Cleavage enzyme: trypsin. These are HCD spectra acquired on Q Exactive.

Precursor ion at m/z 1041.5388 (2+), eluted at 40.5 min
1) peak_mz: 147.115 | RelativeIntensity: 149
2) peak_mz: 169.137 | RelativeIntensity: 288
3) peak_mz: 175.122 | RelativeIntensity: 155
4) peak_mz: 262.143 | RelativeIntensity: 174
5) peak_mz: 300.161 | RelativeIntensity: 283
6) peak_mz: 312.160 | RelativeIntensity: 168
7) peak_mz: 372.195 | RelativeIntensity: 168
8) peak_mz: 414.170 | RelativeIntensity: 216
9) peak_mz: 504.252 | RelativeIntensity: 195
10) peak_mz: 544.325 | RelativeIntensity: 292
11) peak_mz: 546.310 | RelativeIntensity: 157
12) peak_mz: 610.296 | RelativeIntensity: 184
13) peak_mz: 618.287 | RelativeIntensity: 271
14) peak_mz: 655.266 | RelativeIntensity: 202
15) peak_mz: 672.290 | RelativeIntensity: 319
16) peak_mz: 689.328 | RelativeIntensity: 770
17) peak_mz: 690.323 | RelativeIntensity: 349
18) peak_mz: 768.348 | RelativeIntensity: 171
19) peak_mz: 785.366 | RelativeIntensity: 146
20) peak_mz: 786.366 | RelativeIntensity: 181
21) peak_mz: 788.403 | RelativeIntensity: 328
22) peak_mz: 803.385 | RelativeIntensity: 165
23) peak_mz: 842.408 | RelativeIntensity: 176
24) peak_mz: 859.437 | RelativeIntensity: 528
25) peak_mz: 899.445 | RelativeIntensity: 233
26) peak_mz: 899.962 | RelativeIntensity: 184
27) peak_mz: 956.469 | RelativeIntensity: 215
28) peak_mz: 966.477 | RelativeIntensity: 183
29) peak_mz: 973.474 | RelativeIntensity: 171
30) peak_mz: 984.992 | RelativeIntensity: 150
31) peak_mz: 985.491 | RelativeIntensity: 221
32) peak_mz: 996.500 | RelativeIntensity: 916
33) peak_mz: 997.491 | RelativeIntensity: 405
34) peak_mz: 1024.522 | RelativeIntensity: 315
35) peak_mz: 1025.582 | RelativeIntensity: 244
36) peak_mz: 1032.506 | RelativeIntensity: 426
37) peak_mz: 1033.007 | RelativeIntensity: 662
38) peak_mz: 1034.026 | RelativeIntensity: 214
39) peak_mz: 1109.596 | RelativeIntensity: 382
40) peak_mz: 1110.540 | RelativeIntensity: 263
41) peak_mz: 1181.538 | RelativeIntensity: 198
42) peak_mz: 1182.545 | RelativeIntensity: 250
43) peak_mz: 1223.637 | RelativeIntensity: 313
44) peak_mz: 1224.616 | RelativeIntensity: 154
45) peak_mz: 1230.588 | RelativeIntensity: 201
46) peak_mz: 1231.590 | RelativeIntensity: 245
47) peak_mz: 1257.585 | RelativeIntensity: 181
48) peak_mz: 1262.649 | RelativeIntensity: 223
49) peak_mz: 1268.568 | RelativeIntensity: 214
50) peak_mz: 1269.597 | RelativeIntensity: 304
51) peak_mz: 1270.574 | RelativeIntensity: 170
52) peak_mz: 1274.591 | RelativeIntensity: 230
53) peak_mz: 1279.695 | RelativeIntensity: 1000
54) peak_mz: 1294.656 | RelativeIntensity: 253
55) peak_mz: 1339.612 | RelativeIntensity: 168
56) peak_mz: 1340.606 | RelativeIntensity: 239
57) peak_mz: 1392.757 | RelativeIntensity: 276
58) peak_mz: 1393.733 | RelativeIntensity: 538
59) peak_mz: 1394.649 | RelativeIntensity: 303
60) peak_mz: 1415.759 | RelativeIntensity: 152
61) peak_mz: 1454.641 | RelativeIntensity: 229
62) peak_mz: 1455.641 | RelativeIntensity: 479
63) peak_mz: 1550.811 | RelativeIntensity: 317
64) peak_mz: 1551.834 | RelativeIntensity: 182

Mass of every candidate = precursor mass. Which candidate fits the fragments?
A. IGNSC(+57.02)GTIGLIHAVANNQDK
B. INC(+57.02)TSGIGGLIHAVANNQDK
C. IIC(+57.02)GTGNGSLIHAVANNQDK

Candidate A, IGNSC(+57.02)GTIGLIHAVANNQDK. Matches among the b and y ions: 19 for A, 14 for B and 12 for C.

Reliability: very strong
Annotated peaks: {"y(1)": 147.12, "y(2)": 262.14, "b(4)": 372.20, "y(4)": 504.25, "y(5)": 618.29, "b(7)-H2O": 672.29, "y(6)": 689.33, "b(8)-H2O": 785.37, "b(8)-NH3": 786.37, "y(7)": 788.40, "b(8)": 803.39, "y(8)-NH3": 842.41, "y(8)": 859.44, "y(17)++": 899.45, "y(18)++": 956.47, "b(10)": 973.47, "y(19)++": 984.99, "y(19)++ 13C": 985.49, "y(9)": 996.50, "precursor-H2O++": 1032.51, "precursor-NH3++": 1033.01, "y(10)": 1109.60, "b(12)": 1223.64, "y(12)-NH3": 1262.65, "y(12)": 1279.70, "b(13)": 1294.66, "y(13)": 1392.76, "b(14)": 1393.73, "y(15)": 1550.81}